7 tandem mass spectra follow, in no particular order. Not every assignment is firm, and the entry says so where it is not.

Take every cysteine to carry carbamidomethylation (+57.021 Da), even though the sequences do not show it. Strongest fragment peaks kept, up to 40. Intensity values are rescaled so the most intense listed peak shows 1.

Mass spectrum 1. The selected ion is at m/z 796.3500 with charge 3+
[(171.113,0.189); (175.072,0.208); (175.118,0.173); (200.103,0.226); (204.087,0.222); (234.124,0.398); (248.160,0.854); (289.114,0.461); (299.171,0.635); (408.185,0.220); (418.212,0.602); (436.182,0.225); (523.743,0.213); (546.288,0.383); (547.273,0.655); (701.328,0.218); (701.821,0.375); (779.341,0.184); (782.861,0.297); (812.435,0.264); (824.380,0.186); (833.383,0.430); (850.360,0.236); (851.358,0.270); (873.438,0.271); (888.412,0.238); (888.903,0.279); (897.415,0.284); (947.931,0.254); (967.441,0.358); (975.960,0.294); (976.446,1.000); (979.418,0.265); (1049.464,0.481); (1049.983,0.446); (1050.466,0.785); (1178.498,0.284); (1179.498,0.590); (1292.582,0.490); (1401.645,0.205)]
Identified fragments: {"976.446": "y17++", "248.160": "y2+", "547.273": "y5+", "289.114": "b3+", "1049.983": "y18++", "833.383": "y14++", "967.441": "y17-H2O++", "782.861": "y13++", "897.415": "y15++", "888.903": "y15-NH3++", "812.435": "y7+", "947.931": "y16++", "888.412": "y15-H2O++", "436.182": "b4+", "408.185": "a4+", "701.328": "y12++", "175.072": "b2+", "1401.645": "y12+", "824.380": "y14-H2O++"}
Hits:
1. SSNFGTQTYTCNVDHKPSN(deam)TK (85%)
2. something unlisted (15%)
Precursor mass error: -9.0 ppm
Share of listed intensity explained: 48%
Protein match: Immunoglobulin heavy constant gamma 2 (IGHG2, P01859)
Species: Homo sapiens
Measured neutral mass: 2386.028 Da

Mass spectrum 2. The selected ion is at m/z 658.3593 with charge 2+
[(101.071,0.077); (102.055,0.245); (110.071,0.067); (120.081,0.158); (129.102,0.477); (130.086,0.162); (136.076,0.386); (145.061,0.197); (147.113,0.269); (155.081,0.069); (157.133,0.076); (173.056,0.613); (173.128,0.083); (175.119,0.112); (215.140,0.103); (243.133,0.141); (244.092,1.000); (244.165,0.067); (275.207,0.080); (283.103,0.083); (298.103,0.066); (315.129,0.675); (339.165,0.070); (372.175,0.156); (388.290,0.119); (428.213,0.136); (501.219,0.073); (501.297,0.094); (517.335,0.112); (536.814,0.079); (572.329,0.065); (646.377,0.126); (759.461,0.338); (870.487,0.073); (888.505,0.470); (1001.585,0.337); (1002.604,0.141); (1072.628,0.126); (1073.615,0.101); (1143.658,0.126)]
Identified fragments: {"244.092": "b2+", "315.129": "b3+", "173.056": "b1+", "129.102": "y1-H2O+", "888.505": "y7+", "759.461": "y6+", "1001.585": "y8+", "147.113": "y1+", "102.055": "imm E", "145.061": "a1+", "130.086": "y1-NH3+", "372.175": "int(ELE)", "243.133": "int(LE)", "428.213": "b4+", "1072.628": "y9+", "1143.658": "y10+", "646.377": "y5+", "388.290": "y3+", "517.335": "y4+", "215.140": "int(LE-CO)", "501.297": "y8++", "275.207": "y2+", "536.814": "y9++", "870.487": "y7-H2O+", "501.219": "int(ELEE)", "572.329": "y10++"}
Hits:
1. (carb)-EAALELEELKK (99%)
Precursor mass error: +0.7 ppm
Share of listed intensity explained: 80%
Protein match: Caldesmon (CALD1, Q05682)
Species: Homo sapiens
Measured neutral mass: 1314.704 Da

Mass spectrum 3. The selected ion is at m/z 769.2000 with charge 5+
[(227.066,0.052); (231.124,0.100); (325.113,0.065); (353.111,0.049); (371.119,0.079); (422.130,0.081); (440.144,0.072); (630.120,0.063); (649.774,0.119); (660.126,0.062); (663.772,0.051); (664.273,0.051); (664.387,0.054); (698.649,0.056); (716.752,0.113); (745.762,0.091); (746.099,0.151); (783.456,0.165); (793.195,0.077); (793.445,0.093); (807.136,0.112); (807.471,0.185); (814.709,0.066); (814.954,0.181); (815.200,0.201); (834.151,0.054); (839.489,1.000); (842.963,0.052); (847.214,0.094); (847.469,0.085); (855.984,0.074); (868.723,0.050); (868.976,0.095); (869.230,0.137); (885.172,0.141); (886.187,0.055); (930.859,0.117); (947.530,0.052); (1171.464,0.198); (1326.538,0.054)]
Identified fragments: {"839.489": "y25+++", "1171.464": "b11-H2O+", "807.471": "y24+++ isotope", "783.456": "y23+++", "746.099": "y22+++ isotope", "885.172": "y26+++", "930.859": "y27+++", "716.752": "y21+++", "807.136": "y24+++", "745.762": "y22+++", "847.469": "y17-NH3++", "371.119": "b4+", "855.984": "y17++", "440.144": "b5-H2O+", "1326.538": "b12+", "227.066": "b2+", "947.530": "y9+", "664.273": "b12++ isotope", "663.772": "b12++", "353.111": "b4-H2O+"}
Hits:
1. (pyro)-QDGSSESSYKHHPALSPIARGPSGVPLRGATVFPSLR (90%)
Precursor mass error: -0.6 ppm
Share of listed intensity explained: 62%
Protein match: Mucin-5AC (MUC5AC, P98088)
Species: Homo sapiens
Measured neutral mass: 3840.964 Da

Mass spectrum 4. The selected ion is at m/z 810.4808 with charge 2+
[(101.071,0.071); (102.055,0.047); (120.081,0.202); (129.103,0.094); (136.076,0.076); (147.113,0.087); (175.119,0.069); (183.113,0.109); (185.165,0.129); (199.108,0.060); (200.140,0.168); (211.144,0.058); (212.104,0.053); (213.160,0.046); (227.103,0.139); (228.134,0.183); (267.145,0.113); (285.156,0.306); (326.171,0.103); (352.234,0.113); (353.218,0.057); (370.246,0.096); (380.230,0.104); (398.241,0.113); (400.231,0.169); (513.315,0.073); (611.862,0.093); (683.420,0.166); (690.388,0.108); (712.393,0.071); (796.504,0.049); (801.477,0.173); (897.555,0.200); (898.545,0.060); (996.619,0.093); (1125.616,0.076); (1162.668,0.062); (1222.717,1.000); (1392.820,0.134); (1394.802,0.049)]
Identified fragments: {"1222.717": "y12+", "285.156": "b3+", "897.555": "y9+", "228.134": "b2+", "801.477": "precursor-H2O++", "400.231": "y4+", "200.140": "a2+", "683.420": "y7+", "227.103": "int(PE)", "1392.820": "y14+", "398.241": "b4+", "267.145": "b3-H2O+", "380.230": "b4-H2O+", "326.171": "int(PEV)", "370.246": "a4+", "611.862": "y12++", "996.619": "y10+", "513.315": "y5+", "101.071": "a1+", "175.119": "y1+", "199.108": "int(PE-CO)", "211.144": "int(LP)", "796.504": "y8+", "102.055": "imm E"}
Hits:
1. QVGLPEVTLGLLPGAR (99%)
Precursor mass error: +4.0 ppm
Share of listed intensity explained: 73%
Protein match: Peroxisomal bifunctional enzyme (EHHADH, Q08426)
Species: Homo sapiens
Measured neutral mass: 1618.947 Da

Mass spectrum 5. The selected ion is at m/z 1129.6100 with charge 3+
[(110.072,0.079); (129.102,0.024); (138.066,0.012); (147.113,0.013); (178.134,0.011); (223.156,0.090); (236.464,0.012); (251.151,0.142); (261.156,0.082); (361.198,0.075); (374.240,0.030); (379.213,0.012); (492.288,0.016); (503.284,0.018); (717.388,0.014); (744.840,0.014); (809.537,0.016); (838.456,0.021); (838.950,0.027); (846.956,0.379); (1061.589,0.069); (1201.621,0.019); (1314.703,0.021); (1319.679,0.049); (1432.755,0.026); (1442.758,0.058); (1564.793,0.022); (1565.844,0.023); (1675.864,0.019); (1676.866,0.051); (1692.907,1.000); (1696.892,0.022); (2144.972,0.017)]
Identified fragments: {"1692.907": "y14+", "846.956": "y14++", "251.151": "int(HL)", "223.156": "int(HL-CO)", "261.156": "y2+", "110.072": "imm H", "1442.758": "y12+", "374.240": "y3+", "129.102": "y1-H2O+", "1314.703": "y11+", "1201.621": "y10+", "1675.864": "y14-NH3+", "503.284": "y4+", "147.113": "y1+"}
Hits:
1. (carb)-N(deam)ASRDNKKTRIIPRHLQLAIRNDEELNK (40%)
2. (carb)-NASRDN(deam)KKTRIIPRHLQLAIRNDEELNK (35%)
3. (carb)-NASRDNKKTRIIPRHLQLAIRNDEELNK via the M+1 peak (15%)
Protein match: Histone H2A type 1-A (H2AC1, Q96QV6)
Species: Homo sapiens
Measured neutral mass: 3385.808 Da

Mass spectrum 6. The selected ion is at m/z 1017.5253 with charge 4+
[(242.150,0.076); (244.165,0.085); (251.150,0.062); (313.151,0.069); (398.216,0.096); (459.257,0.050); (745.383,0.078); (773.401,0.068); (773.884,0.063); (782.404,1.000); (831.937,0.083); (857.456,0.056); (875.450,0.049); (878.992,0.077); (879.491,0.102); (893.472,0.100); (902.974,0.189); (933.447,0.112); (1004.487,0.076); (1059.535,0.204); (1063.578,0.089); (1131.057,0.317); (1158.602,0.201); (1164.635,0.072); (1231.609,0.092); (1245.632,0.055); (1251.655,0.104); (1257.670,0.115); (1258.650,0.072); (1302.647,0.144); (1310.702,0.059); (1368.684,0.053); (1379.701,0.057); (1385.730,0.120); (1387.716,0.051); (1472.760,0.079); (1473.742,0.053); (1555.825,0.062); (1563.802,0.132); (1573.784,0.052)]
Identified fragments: {"782.404": "y15++", "902.974": "y18++", "1563.802": "y15+", "1251.655": "y11+", "893.472": "y7+", "1063.578": "y9+", "831.937": "y16++", "242.150": "int(AAV)", "1164.635": "y10+", "313.151": "int(NPT)", "773.401": "y15-H2O++", "773.884": "y15-NH3++"}
Hits:
1. (carb)-DSRGNPTVEVDLFTSKGLFRAAVPSGASTGIYEALELR (60%)
2. something unlisted (40%)
Measured neutral mass: 4066.072 Da

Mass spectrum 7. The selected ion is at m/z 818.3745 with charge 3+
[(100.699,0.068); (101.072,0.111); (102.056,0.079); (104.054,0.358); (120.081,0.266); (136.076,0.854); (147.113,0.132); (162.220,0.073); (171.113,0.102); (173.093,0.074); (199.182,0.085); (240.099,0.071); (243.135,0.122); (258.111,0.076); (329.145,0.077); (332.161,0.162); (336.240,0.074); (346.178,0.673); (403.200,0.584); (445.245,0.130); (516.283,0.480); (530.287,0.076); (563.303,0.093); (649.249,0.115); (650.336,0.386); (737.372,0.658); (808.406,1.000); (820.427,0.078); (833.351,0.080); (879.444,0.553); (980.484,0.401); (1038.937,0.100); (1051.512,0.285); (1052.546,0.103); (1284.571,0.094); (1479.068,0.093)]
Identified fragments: {"808.406": "y8+", "136.076": "imm Y", "737.372": "y7+", "879.444": "y9+", "980.484": "y10+", "650.336": "y6+", "104.054": "imm M", "1051.512": "y11+", "120.081": "imm F", "147.113": "y1+", "243.135": "int(LE)", "101.072": "imm Q", "171.113": "int(VA)", "563.303": "y5+", "102.056": "imm E", "258.111": "int(EQ)", "173.093": "int(AT)", "240.099": "int(EQ-H2O)"}
Hits:
1. CYVALDFEQEM(ox)ATAASSSSLEK (90%)
Precursor mass error: +9.9 ppm
Share of listed intensity explained: 64%
Measured neutral mass: 2452.102 Da

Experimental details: Source organism: Homo sapiens. MS/MS fragmentation: HCD.